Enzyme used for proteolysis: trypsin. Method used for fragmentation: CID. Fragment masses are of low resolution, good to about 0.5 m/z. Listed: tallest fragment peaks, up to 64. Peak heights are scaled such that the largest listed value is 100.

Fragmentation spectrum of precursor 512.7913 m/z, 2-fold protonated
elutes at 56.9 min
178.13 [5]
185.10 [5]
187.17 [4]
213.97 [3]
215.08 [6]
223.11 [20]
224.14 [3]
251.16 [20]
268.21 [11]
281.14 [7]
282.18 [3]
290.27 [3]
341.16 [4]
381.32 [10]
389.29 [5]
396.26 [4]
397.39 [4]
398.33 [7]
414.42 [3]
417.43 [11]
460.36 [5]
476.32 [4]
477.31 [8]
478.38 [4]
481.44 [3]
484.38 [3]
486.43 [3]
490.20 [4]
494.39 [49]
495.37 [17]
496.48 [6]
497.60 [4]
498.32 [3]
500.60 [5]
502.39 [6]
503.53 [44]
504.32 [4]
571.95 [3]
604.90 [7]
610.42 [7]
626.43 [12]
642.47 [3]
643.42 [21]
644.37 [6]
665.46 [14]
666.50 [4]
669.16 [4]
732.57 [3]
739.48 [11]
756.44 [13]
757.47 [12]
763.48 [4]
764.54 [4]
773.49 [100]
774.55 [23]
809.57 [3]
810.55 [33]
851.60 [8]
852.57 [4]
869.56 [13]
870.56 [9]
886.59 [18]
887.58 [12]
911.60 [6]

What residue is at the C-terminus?
Lysine, written K.

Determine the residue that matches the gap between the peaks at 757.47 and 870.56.
The gap comes to 113.09. The residue that fits is leucine or isoleucine (L/I), residue mass 113.08.

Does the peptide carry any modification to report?
Yes, a heavy SILAC label on K9.

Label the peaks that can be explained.
498.32 [y4]; 626.43 [y5 +Q]; 739.48 [y6 +L]; 810.55 [y7 +A]; 911.60 [y8 +T]; 642.47 [b6]; 757.47 [b7 +D]; 870.56 [b8 +I]; 381.32 [b4-H2O]; 187.17 [a2]; 268.21 [b3-H2O or y2]; 503.53 [precursor-H2O++]

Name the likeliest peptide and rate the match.
#1 ITALQDDIK[Label:13C(6)15N(2)] (99%)

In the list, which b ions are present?
b6, b7 and b8.

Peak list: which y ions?
y4, y5, y6, y7 and y8.

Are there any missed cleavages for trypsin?
No missed cleavages.